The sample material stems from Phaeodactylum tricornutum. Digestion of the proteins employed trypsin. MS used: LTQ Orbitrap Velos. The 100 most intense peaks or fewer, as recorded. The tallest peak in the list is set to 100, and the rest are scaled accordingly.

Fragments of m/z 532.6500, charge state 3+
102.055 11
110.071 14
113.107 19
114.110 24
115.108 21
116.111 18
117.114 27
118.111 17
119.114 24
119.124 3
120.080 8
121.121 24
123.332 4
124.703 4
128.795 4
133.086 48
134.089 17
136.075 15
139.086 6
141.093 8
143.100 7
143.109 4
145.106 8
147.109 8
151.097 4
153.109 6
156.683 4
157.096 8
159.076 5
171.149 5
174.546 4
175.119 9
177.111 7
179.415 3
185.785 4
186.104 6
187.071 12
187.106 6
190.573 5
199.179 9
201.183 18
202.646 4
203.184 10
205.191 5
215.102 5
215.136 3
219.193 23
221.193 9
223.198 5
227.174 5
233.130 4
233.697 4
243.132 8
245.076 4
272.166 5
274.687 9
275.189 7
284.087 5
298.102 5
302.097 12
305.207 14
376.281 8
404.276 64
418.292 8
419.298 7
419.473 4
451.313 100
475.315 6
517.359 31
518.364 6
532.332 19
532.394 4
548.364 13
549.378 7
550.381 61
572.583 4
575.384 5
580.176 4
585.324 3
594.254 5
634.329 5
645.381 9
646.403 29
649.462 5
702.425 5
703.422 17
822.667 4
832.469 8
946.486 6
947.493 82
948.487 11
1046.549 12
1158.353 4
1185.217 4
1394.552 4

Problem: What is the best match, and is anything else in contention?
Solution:
- (itraq8)-VLEGEDVVK(itraq8), 99%

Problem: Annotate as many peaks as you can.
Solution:
451.313: y(1)
550.381: y(2)
404.276: b(1)
517.359: b(2)
646.403: b(3)
703.422: b(4)
832.469: b(5)
947.493: b(6)
1046.549: b(7)
376.281: a(1)
159.076: internal EG-CO
187.071: internal EG
187.106: internal DV-CO
215.102: internal DV
215.136: internal LE-CO
243.132: internal LE
245.076: internal ED
284.087: internal GED-H2O
302.097: internal GED
102.055: E immonium
305.207: cleaved tag
113.107: reporter
114.110: reporter
115.108: reporter
116.111: reporter
117.114: reporter
118.111: reporter
119.114: reporter
121.121: reporter
518.364: b(2) isotope

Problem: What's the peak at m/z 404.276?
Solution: The identity of the m/z 404.276 peak is b(1): the first residue (V), charge 1+.

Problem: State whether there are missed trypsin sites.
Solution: It has none.